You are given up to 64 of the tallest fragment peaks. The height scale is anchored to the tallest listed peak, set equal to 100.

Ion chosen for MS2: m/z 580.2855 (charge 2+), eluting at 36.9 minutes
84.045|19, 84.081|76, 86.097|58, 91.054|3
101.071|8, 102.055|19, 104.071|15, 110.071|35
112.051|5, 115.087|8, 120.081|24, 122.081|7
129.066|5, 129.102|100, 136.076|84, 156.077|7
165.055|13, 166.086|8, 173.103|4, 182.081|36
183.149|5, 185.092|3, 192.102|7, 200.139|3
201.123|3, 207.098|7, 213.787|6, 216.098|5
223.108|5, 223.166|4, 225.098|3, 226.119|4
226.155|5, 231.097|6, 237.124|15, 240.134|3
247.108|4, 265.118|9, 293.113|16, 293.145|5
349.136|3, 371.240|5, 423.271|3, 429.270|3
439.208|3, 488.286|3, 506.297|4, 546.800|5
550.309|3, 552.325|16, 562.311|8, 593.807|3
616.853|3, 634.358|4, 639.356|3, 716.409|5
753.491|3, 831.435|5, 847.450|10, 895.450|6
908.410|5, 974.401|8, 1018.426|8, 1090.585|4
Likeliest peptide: YTKLQNTEY (99%)
Modified residues: none
Elemental formula: C52H78N12O18
Precursor mass error: +0.6 ppm
Intensity explained: 47%
Cleavages seen: 4 of 8
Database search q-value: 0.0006
Taxon: Homo sapiens
Order not shown by the fragments: Y1-T2, K3-L4, N6-E8
Ion assignments:
- 182.081: y1
- 895.450: y7
- 265.118: b2
- 506.297: b4
- 634.358: b5
- 293.113: y2-18
- 247.108: b2-18
- 488.286: b4-18
- 831.435: b7-18
- 237.124: a2
- 84.045: immonium E-18
- 84.081: immonium K-17
- 86.097: immonium L/I
- 101.071: immonium Q
- 102.055: immonium E
- 136.076: immonium Y

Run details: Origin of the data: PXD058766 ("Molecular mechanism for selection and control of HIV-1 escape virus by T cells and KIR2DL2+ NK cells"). The study covers Homo sapiens and Human immunodeficiency virus 1. Experimental condition: strain: CD4.221-C*12:02; material: B lymphoblastoid cells; treatment: HIV-1 NL4-3 PolV472A infection; genotype: virus Pol V472A mutant; time: 3 days post infection; extract: HLA class I peptides (W6/32 immunoprecipitation); fraction: odd fraction pool. Proteolytic digestion was not part of the sample preparation. Spectra from Q Exactive HF.